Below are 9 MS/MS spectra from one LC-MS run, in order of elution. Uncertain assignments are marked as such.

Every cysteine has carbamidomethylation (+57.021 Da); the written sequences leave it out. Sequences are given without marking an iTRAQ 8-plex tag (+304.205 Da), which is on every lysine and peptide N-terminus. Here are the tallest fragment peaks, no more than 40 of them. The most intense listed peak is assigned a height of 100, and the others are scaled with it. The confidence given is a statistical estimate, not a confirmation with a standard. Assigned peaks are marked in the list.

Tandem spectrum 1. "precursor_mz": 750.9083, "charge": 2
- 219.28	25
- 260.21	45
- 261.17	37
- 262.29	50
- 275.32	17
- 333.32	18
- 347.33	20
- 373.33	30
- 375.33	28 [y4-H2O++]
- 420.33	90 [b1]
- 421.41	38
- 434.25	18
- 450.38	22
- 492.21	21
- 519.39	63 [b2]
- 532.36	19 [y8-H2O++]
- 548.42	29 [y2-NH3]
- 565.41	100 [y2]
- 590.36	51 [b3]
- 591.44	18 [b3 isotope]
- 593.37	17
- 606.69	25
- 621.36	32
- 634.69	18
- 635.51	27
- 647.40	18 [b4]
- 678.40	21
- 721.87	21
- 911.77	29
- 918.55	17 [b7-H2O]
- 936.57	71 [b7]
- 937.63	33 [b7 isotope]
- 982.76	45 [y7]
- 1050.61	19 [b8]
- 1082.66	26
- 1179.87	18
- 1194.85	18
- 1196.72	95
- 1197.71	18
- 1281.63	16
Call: DVAGSSDNK (firm, 99%)
Modifications: only the fixed ones
Elemental formula: C48[13C]14H105N17[15N]2O23
Share of listed intensity explained: 45%
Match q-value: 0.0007
Precursor neutral mass: 1499.802 Da

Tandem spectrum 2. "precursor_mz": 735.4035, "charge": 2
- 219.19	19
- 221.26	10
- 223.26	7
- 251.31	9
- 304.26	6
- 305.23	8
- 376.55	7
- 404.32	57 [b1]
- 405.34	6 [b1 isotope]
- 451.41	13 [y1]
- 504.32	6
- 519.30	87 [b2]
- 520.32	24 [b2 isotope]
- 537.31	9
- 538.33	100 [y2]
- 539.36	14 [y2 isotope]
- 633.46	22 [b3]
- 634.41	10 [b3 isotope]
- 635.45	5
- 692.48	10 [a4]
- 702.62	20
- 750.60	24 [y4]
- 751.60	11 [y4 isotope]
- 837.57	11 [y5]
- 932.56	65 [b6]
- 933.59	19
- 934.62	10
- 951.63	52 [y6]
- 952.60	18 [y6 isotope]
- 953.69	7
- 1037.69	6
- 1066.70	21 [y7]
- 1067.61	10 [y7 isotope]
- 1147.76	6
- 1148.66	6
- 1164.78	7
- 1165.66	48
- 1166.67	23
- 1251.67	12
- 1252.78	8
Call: VDNSPDSK (firm, 99%)
Modifications: only the fixed ones
Elemental formula: C48[13C]14H104N16[15N]2O22
Share of listed intensity explained: 68%
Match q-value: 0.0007
Precursor neutral mass: 1468.792 Da

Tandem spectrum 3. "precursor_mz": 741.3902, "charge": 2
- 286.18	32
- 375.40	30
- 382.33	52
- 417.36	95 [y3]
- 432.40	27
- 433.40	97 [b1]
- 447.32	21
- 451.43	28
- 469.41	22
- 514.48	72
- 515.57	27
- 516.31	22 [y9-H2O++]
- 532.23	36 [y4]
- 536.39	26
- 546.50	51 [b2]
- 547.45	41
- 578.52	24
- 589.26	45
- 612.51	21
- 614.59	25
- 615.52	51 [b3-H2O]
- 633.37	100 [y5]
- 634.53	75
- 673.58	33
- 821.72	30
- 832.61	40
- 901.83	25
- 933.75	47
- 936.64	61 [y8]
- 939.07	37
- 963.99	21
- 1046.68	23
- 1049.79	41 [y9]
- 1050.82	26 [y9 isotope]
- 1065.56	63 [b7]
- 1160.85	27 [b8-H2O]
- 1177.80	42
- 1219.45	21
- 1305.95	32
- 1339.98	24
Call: QLSSETDLER (firm, 98%)
Modifications: only the fixed ones
Elemental formula: C54[13C]7H104N17[15N]O24
Share of listed intensity explained: 42%
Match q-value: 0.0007
Precursor neutral mass: 1480.766 Da

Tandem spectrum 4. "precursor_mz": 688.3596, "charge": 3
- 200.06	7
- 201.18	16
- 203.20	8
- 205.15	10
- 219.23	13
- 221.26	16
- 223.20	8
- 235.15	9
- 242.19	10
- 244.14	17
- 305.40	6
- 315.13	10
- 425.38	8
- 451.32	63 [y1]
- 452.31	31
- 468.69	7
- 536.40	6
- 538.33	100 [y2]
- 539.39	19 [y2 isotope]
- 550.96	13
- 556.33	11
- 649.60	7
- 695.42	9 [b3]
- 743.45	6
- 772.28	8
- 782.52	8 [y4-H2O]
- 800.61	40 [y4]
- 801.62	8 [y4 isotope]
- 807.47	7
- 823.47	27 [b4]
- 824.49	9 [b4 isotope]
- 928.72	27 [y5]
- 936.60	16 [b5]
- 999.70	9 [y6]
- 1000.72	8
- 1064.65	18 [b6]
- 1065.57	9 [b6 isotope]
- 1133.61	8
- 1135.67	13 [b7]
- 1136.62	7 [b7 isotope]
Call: M(+15.99)QDQLQAQDFSK (firm, 99%)
Modifications: oxidation on M1
Elemental formula: C74[13C]14H143N23[15N]2O29S
Share of listed intensity explained: 60%
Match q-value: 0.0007
Precursor neutral mass: 2062.057 Da

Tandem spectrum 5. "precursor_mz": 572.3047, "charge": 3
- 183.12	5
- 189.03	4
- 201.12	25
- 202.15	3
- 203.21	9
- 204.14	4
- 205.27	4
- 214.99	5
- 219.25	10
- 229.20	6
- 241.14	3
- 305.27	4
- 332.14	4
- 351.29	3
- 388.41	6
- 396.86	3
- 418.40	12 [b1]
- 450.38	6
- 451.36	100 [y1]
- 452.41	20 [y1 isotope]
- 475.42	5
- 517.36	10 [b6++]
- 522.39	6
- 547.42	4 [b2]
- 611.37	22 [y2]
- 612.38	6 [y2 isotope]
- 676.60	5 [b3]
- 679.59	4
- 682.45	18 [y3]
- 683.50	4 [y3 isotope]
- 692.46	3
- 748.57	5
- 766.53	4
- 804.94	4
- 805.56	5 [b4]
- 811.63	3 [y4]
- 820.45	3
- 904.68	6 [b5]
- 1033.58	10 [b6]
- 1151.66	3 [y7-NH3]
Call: IEEEVEACK (good, 90%)
Modifications: only the fixed ones
Elemental formula: C59[13C]14H123N17[15N]2O25S
Share of listed intensity explained: 62%
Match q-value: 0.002
Precursor neutral mass: 1713.892 Da

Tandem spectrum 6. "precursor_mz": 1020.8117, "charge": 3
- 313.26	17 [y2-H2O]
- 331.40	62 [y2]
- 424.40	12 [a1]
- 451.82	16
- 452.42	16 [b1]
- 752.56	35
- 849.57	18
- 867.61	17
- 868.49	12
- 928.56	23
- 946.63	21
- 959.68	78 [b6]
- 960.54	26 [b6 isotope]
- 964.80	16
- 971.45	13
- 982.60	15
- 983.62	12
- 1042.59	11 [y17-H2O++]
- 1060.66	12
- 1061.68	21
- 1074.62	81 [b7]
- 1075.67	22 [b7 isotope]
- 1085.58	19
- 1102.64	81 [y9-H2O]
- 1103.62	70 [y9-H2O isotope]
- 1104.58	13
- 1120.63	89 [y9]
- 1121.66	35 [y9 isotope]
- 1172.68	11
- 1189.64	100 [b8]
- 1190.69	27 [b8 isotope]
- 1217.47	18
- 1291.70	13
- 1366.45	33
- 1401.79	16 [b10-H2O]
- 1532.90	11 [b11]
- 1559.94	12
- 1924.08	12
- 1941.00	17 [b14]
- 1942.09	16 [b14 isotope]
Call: FTGSFDDDTELHRDPYGEEVDRR (good, 90%)
Modifications: only the fixed ones
Elemental formula: C124[13C]7H194N37[15N]O47
Share of listed intensity explained: 68%
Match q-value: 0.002
Precursor neutral mass: 3059.413 Da

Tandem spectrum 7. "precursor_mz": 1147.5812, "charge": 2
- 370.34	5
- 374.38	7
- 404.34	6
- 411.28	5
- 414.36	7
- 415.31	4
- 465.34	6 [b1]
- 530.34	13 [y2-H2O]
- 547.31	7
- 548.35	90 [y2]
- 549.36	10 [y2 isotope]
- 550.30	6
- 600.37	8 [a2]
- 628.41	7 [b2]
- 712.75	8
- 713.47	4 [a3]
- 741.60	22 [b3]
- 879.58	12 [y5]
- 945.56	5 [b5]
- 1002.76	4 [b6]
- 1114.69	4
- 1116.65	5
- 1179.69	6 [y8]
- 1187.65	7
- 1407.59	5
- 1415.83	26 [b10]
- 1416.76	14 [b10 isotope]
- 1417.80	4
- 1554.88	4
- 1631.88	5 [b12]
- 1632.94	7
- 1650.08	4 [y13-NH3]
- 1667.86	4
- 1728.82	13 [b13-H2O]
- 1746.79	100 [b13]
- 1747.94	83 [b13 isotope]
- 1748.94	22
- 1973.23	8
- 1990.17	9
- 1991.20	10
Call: CYLFGGLANDSEDPK (firm, 99%)
Modifications: only the fixed ones
Elemental formula: C87[13C]14H156N24[15N]2O32S
Share of listed intensity explained: 75%
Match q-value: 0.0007
Precursor neutral mass: 2293.148 Da

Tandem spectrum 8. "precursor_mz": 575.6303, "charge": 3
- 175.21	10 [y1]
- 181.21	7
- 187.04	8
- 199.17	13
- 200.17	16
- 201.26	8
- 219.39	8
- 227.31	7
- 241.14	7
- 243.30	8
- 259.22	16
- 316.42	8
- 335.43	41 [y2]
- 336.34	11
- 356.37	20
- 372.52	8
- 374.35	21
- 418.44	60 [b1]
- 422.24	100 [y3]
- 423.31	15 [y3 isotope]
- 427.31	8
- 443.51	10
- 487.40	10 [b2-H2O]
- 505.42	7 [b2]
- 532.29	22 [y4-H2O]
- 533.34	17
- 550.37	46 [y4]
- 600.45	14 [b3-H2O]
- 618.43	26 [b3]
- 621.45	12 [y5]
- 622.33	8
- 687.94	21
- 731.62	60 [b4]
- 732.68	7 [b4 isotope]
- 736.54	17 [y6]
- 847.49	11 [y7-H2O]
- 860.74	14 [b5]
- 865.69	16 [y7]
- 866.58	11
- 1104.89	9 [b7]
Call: LSLLEEDAQSCR (firm, 99%)
Modifications: only the fixed ones
Elemental formula: C64[13C]7H121N20[15N]O26S
Share of listed intensity explained: 67%
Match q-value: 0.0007
Precursor neutral mass: 1723.869 Da

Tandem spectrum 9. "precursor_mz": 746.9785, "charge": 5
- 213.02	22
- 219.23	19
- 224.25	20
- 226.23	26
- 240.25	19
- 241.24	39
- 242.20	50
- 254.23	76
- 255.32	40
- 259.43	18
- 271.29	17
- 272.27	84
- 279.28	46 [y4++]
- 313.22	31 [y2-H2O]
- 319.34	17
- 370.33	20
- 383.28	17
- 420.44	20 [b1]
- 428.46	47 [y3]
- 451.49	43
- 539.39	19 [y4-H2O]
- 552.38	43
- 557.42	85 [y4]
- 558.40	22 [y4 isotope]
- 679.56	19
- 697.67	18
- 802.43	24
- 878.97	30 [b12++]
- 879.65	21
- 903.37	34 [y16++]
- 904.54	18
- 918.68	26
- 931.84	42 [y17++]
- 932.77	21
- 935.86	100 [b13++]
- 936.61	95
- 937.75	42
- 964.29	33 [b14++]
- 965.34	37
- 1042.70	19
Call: DYLGDFIEHYAQLGPSQPPDLAQAQDEPRR (tentative, 60%)
Precursor neutral mass: 3729.856 Da

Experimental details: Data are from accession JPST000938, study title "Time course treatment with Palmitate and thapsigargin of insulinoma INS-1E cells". The sample was obtained from Rattus rattus. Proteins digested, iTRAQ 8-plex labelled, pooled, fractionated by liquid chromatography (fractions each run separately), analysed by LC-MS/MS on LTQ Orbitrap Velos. Sample conditions: material: INS-1E insulinoma cells; strain: INS-1E. Digestion of the proteins employed trypsin. Mass spectrometer: LTQ Orbitrap Velos. Fragmentation method: CID. Low-resolution MS/MS; allow 0.5 m/z on fragment masses.